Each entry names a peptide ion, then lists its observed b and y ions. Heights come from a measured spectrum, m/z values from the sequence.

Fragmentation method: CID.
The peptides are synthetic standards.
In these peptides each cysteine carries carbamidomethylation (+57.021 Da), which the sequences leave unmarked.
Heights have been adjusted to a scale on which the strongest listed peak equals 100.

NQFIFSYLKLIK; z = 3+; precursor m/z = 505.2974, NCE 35
243.109/11 "b2+"
373.281/3 "y3+"
389.265/2 "y6++"
390.177/5 "b3+"
432.781/6 "y7++"
562.858/22 "y9++"
614.460/2 "y5+"
627.848/1 "b10++"
636.392/100 "y10++"
684.390/2 "b11++"
700.421/4 "y11++"
777.523/2 "y6+"
864.555/1 "y7+"

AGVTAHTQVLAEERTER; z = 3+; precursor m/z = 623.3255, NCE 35
228.134/3 "b3+"
281.159/7 "y4++"
329.182/4 "b4+"
345.680/15 "y5++"
383.696/2 "b8++"
400.219/5 "b5+"
405.209/2 "y3+"
410.201/1 "y6++"
445.720/3 "y7++"
489.772/2 "b10++"
502.262/6 "y8++"
525.291/2 "b11++"
537.278/10 "b6+"
551.796/9 "y9++"
561.310/4 "y4+"
589.812/1 "b12++"
615.826/9 "y10++"
638.326/3 "b7+"
666.349/39 "y11++"
690.353/2 "y5+"
732.384/1 "b14++"
734.879/68 "y12++"
766.384/1 "b8+"
770.397/79 "y13++"
819.396/2 "y6+"
820.921/100 "y14++"
847.429/16 "b16++"
865.453/2 "b9+"
870.455/7 "y15++"
890.433/3 "y7+"
898.966/3 "y16++"
978.537/1 "b10+"
1178.616/3 "b12+"
1307.659/1 "b13+"

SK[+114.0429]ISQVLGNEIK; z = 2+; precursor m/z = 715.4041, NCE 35
260.197/7 "y2+"
330.177/25 "b2+"
379.214/2 "b6++"
389.239/4 "y3+"
443.261/52 "b3+"
494.277/1 "y9++"
503.282/9 "y4+"
530.293/10 "b4+"
560.304/63 "y5+"
585.809/2 "b10++"
642.351/3 "b11++"
658.352/44 "b5+"
671.888/4 "y11++"
673.388/59 "y6+"
757.420/28 "b6+"
772.456/29 "y7+"
870.504/37 "b7+"
900.515/15 "y8+"
927.526/6 "b8+"
987.547/100 "y9+"
1041.569/5 "b9+"
1100.631/72 "y10+"
1170.611/11 "b10+"
1283.695/11 "b11+"

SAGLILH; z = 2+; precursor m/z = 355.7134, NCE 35
156.077/2 "y1+"
159.076/34 "b2+"
216.098/4 "b3+"
269.161/5 "y2+"
276.679/2 "y5++"
312.197/3 "y6++"
329.182/13 "b4+"
382.245/24 "y3+"
442.266/4 "b5+"
495.329/5 "y4+"
552.350/100 "y5+"
623.388/2 "y6+"

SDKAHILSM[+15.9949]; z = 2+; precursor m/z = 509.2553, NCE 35
166.053/33 "y1+"
201.603/4 "b4++"
203.066/4 "b2+"
253.085/82 "y2+"
326.674/4 "b6++"
331.161/9 "b3+"
344.178/2 "y6++"
366.169/48 "y3+"
383.216/7 "b7++"
402.198/17 "b4+"
408.226/49 "y7++"
426.732/22 "b8++"
465.739/7 "y8++"
479.253/32 "y4+"
539.257/44 "b5+"
616.312/23 "y5+"
652.341/77 "b6+"
687.349/21 "y6+"
765.425/100 "b7+"
815.444/8 "y7+"
852.457/41 "b8+"

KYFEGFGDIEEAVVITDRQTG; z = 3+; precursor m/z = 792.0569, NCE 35
284.642/2 "b4++"
292.166/1 "b2+"
305.146/3 "y3+"
313.153/2 "b5++"
339.164/2 "y6++"
386.687/5 "b6++"
395.706/2 "y7++"
415.198/5 "b7++"
439.234/5 "b3+"
445.241/2 "y8++"
461.247/14 "y4+"
494.775/3 "y9++"
529.253/3 "b9++"
530.293/7 "y10++"
568.277/8 "b4+"
576.274/37 "y5+"
593.774/5 "b10++"
594.815/6 "y11++"
625.298/7 "b5+"
658.296/7 "b11++"
659.336/30 "y12++"
677.321/52 "y6+"
693.814/24 "b12++"
715.878/6 "y13++"
743.348/81 "b13++"
772.366/35 "b6+"
773.391/38 "y14++"
792.883/1 "b14++"
801.902/7 "y15++"
829.388/6 "b7+"
849.425/43 "b15++"
875.436/6 "y16++"
889.474/20 "y8+"
899.949/57 "b16++"
903.947/7 "y17++"
944.415/10 "b8+"
957.462/24 "b17++"
968.468/3 "y18++"
988.542/7 "y9+"
1035.513/51 "b18++"
1042.003/16 "y19++"
1057.499/7 "b9+"
1059.579/6 "y10+"
1099.542/100 "b19++"
1123.534/19 "y20++"
1150.066/5 "b20++"
1186.542/2 "b10+"
1188.622/2 "y11+"
1315.584/3 "b11+"
1386.621/5 "b12+"
1485.690/5 "b13+"
1584.758/1 "b14+"

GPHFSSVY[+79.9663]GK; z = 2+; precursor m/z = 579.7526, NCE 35
292.140/4 "b3+"
439.209/5 "b4+"
447.164/4 "y3+"
502.716/100 "y8++"
526.241/3 "b5+"
546.232/2 "y4+"
551.242/1 "y9++"
633.264/5 "y5+"
712.341/3 "b7+"
720.296/19 "y6+"
867.365/18 "y7+"
955.371/2 "b8+"
1004.424/3 "y8+"
1012.392/2 "b9+"

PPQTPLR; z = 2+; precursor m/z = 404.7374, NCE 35
175.119/8 "y1+"
195.113/4 "b2+"
288.203/2 "y2+"
307.685/1 "y5++"
323.171/2 "b3+"
356.211/100 "y6++"
385.256/8 "y3+"
424.219/2 "b4+"
486.303/17 "y4+"
521.272/3 "b5+"
614.362/14 "y5+"
634.356/6 "b6+"
711.415/26 "y6+"

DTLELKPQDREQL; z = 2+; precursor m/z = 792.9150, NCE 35
330.166/3 "b3+"
443.225/2 "y7++"
459.209/13 "b4+"
507.272/4 "y8++"
545.304/16 "y4+"
563.814/8 "y9++"
572.293/10 "b5+"
598.817/1 "b10++"
628.336/2 "y10++"
660.331/3 "y5+"
663.338/4 "b11++"
684.878/6 "y11++"
727.368/8 "b12++"
735.402/30 "y12++"
885.442/100 "y7+"
925.499/1 "b8+"
1013.537/25 "y8+"
1040.526/9 "b9+"
1126.621/11 "y9+"
1255.664/3 "y10+"
1325.670/1 "b11+"